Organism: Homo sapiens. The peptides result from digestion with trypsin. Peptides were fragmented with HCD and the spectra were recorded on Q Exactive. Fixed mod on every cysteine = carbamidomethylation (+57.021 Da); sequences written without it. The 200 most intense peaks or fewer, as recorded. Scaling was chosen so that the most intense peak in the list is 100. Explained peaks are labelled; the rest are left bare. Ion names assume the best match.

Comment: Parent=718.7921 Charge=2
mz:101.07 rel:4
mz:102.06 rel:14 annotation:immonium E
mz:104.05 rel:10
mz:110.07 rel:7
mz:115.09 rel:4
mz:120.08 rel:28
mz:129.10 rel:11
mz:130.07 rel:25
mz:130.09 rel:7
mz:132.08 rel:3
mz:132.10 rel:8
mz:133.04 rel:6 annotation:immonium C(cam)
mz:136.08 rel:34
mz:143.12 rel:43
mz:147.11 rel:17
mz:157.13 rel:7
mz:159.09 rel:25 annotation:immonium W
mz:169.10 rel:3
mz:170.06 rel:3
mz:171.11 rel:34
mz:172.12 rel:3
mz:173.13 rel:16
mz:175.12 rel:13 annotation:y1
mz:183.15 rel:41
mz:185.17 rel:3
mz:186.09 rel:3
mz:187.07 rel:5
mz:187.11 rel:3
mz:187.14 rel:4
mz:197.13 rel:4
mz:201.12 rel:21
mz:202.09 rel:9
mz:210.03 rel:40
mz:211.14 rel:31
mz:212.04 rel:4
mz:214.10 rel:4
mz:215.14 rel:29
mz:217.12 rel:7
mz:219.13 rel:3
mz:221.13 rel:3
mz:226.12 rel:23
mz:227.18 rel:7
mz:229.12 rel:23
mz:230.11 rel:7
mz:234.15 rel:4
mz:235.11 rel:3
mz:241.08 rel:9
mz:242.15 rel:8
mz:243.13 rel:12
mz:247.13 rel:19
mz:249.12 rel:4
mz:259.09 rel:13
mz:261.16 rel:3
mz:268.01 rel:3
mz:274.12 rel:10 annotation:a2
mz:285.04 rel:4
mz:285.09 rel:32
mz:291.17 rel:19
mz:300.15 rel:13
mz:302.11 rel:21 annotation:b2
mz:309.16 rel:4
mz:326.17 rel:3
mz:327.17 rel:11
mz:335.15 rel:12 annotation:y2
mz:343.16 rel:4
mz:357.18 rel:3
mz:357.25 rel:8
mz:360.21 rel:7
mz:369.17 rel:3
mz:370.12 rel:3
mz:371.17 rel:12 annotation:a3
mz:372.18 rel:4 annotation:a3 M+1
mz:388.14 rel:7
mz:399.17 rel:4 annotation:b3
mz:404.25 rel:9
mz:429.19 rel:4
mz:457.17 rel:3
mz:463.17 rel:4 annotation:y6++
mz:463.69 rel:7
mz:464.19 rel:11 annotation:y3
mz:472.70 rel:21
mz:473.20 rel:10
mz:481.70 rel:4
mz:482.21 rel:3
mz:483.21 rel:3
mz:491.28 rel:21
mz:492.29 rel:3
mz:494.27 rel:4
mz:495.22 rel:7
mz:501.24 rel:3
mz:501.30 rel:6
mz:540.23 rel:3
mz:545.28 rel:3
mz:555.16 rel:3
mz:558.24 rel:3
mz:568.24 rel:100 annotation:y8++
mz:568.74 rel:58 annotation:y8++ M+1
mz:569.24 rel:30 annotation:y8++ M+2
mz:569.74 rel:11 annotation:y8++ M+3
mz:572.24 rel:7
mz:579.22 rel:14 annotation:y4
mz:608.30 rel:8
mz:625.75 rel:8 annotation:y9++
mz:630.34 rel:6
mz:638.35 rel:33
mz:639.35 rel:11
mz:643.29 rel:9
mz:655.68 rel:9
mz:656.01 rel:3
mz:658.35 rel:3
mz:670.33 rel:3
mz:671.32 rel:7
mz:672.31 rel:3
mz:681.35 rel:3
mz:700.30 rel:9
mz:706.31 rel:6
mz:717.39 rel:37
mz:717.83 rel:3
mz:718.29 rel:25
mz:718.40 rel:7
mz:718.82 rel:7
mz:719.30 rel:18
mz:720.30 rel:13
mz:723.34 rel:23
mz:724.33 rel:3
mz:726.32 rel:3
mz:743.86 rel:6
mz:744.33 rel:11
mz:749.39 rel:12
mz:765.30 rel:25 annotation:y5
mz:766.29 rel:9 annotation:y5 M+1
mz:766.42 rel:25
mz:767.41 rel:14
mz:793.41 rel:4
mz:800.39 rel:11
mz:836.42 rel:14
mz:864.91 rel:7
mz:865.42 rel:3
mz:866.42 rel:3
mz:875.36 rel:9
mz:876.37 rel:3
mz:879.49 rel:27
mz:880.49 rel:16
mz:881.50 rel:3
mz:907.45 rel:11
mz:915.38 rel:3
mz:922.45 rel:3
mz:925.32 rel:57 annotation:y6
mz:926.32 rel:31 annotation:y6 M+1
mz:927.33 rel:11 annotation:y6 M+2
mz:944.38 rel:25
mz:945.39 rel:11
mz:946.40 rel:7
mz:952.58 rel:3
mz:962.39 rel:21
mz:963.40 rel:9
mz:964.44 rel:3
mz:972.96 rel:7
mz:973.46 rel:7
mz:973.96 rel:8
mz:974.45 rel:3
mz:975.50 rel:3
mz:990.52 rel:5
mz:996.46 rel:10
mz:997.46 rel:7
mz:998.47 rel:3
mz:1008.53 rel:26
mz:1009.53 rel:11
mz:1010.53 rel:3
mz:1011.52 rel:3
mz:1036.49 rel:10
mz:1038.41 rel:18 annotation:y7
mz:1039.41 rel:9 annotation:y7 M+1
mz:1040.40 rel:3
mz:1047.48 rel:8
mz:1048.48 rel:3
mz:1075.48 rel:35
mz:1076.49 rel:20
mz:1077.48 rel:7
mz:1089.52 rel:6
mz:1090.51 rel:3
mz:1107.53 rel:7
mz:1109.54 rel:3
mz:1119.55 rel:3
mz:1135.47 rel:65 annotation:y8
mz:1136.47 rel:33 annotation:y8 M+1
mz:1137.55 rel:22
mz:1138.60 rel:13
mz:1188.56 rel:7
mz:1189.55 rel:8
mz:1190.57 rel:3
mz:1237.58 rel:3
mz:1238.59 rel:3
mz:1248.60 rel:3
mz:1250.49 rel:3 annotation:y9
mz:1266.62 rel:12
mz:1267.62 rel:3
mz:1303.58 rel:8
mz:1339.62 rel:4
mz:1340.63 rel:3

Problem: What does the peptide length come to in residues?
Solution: The peptide has 10 residues.

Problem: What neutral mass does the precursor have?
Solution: Mass (neutral) 1435.570 Da, computed as (m/z − 1.00728) × 2.

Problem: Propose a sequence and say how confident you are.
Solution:
* WDPLCWDECR 99%

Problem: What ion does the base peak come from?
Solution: The ion y8++ gives the peak at m/z 568.24; it corresponds to the last 8 residues (PLCWDECR), charge 2+.